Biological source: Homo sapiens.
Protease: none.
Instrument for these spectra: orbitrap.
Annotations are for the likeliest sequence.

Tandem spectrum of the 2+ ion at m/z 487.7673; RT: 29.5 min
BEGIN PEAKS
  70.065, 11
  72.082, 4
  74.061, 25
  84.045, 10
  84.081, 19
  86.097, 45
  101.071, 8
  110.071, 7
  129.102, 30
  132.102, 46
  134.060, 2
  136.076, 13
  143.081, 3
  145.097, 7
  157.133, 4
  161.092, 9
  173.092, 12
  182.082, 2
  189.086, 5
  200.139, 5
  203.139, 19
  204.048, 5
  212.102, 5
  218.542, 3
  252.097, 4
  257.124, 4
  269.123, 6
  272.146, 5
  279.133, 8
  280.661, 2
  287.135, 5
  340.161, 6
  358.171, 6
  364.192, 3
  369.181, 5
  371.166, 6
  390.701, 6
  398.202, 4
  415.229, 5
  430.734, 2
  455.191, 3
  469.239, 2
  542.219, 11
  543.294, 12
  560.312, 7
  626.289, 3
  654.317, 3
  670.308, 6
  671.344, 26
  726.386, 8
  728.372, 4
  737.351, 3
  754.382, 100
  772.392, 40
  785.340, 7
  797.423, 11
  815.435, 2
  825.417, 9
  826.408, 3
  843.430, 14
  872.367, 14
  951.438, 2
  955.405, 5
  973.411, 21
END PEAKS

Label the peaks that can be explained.
b_8-H2O (754.38), y_1 (132.10), imm L/I (86.10), b_8 (772.39), b_7 (671.34), imm T (74.06), imm K-NH3 (84.08), y_2 (203.14), b_9 (843.43), int(TA) (173.09), b_6 (543.29), imm Q-NH3 (84.05), b_9-H2O (825.42), imm Q (101.07), int(TA-CO) (145.10), int(ASQ-H2O) (269.12), int(ASQA) (358.17), b_2 (200.14), b_6++ (272.15), int(ASQ) (287.14), b_4 (415.23), int(QAG) (257.12), b_4-NH3 (398.20), b_7-NH3 (654.32), b_9-NH3 (826.41), b_5-NH3 (469.24), a_9 (815.44)

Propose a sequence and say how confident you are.
KASQAGQTAL
Assignment confidence: confident, 99%

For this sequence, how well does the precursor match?
The deviation from the calculated m/z of 487.7669 is +0.8 ppm.

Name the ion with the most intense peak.
The signal at m/z 754.382 is annotated b_8-H2O: the first 8 residues (KASQAGQT), charge 1+ after loss of water.

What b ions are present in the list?
b2, b4, b6, b7, b8 and b9.